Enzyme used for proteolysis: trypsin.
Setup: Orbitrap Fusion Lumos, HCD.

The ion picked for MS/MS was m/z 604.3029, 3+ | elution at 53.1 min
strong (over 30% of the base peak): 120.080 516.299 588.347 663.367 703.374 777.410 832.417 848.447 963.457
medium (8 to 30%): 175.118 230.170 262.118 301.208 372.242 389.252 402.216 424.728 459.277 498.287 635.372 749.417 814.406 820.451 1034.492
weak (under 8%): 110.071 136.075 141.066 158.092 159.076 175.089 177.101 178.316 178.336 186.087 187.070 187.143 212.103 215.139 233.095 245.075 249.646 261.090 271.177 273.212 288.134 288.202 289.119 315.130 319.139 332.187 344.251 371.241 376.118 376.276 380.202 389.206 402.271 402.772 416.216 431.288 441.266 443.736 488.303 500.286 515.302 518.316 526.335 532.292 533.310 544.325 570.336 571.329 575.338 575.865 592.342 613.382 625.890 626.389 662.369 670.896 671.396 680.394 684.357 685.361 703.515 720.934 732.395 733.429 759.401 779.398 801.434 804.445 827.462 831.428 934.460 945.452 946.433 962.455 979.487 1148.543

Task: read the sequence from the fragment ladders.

The precursor ion at m/z 604.3029 carries charge 3+, so its neutral mass is 1809.887 Da.

y ladder, starting at 19.018 for water plus a proton, read from the C-terminus:
y1 175.118: +156.100 = R
y2 288.202: +113.084 = L/I
y3 389.252: +101.050 = T
y5 588.347: +199.095 = possibly A + Q (order not shown)
y6 703.374: +115.027 = D
y7 832.417: +129.043 = E
y8 963.457: +131.040 = M
y9 1034.492: +71.035 = A
y10 1148.543: +114.051 = N
From: last y ion; to: whole peptide (MH+); difference: 662.35 = an unresolved gap

Here is the b series, read from the N-terminus and starting from a proton (1.007):
b1 301.208: +300.201 = A with the terminal +229.16
b2 372.242: +71.034 = A
b3 459.277: +87.035 = S
b4 516.299: +57.022 = G
b5 663.367: +147.068 = F
b6 777.410: +114.043 = N
b7 848.447: +71.037 = A
b8 979.487: +131.040 = M

That gives [TMT6plex]-AASGFNAMED[199.095 Da]TLR; these steps do not settle the rest. Mass does not tell L from I, so L stands for either.

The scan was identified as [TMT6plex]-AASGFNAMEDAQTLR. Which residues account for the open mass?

AQ weighs 199.096, for the gap of 199.095.
Calculated mass 1809.888 Da; observed 1809.887 Da.

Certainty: near certain, 99%
Peaks accounted for:
175.118 y1
288.202 y2
389.252 y3
588.347 y5
703.374 y6
832.417 y7
963.457 y8
1034.492 y9
1148.543 y10
301.208 b1
372.242 b2
459.277 b3
516.299 b4
663.367 b5
777.410 b6
848.447 b7
979.487 b8
158.092 y1-NH3
271.177 y2-NH3
371.241 y3-H2O
500.286 y4-NH3
570.336 y5-H2O
685.361 y6-H2O
814.406 y7-H2O
945.452 y8-H2O
946.433 y8-NH3
441.266 b3-H2O
498.287 b4-H2O
759.401 b6-H2O
831.428 b7-NH3
962.455 b8-NH3
273.212 a1
344.251 a2
488.303 a4
635.372 a5
749.417 a6
820.451 a7
141.066 internal AS-H2O
159.076 internal AS
186.087 internal NA
187.070 internal DA
187.143 internal TL-CO
215.139 internal TL
233.095 internal ME-CO
245.075 internal ED
261.090 internal ME
262.118 internal FN
315.130 internal DAQ
319.139 internal GFN
376.118 internal MED
120.080 F immonium
230.170 tag ion